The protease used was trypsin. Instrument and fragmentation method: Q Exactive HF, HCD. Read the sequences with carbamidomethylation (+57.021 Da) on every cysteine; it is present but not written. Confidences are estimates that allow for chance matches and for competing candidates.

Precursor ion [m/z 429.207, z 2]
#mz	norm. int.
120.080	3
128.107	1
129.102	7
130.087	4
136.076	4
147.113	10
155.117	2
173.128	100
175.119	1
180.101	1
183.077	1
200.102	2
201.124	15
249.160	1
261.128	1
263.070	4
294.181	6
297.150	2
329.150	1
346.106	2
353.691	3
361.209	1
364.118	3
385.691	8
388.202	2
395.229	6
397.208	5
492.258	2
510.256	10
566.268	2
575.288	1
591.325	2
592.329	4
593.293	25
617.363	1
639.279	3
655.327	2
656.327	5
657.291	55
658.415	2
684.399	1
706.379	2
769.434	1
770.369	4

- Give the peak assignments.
  y1 +K = 147.113, y2 +F = 294.181, y3 +T = 395.229, y4 +D = 510.256, y5 +M[+15.9949] = 657.291, y5^2 = 329.150, y6 +L = 770.369, y6^2 = 385.691, b2 +SL = 201.124, y1-18 = 129.102, y1-17 = 130.087, y5-64 = 593.293, y5-18 = 639.279, y5-64^2 = 297.150, y6-64 = 706.379, y6-64^2 = 353.691, a2 = 173.128, p-64^2 = 397.208, int(LM[+15.9949]) = 261.128, int(M[+15.9949]D) = 263.070, int(M[+15.9949]DT-18) = 346.106, int(M[+15.9949]DT) = 364.118, immonium F = 120.080

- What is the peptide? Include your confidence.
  {"SLM[+15.9949]DTFK": 0.99}